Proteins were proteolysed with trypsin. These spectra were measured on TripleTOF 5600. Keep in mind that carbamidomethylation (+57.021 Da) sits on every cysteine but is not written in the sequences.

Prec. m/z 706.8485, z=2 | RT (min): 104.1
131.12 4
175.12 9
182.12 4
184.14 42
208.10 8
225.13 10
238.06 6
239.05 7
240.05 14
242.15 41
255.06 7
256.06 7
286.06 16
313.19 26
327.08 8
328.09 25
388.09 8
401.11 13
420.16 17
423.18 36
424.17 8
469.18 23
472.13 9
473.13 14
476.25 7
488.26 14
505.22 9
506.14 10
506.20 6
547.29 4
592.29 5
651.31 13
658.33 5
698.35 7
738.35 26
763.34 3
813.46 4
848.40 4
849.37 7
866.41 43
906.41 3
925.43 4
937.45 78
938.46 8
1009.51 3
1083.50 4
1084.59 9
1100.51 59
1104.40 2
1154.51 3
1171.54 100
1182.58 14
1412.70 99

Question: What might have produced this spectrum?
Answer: LQAYAQSYANQR [99%]

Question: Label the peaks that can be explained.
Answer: y10+ (1171.54) | prec+ (1412.70) | y8+ (937.45) | y9+ (1100.51) | y7+ (866.41) | b2+ (242.15) | b3+ (313.19) | y6+ (738.35) | y4+ (488.26) | y5+ (651.31) | y1+ (175.12) | b4+ (476.25) | b5+ (547.29) | y7-H2O+ (848.40) | b8+ (925.43) | y10-NH3+ (1154.51)

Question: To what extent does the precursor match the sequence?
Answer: The calculated m/z is 706.8495, so the error is -1.4 ppm.

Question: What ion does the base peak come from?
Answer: Peak at m/z 1171.54, assigned y10+: the last 10 residues (AYAQSYANQR), charge 1+.

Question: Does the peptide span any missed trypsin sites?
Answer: None.

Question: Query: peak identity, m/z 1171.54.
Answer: The identity of the m/z 1171.54 peak is y10+: the last 10 residues (AYAQSYANQR), charge 1+.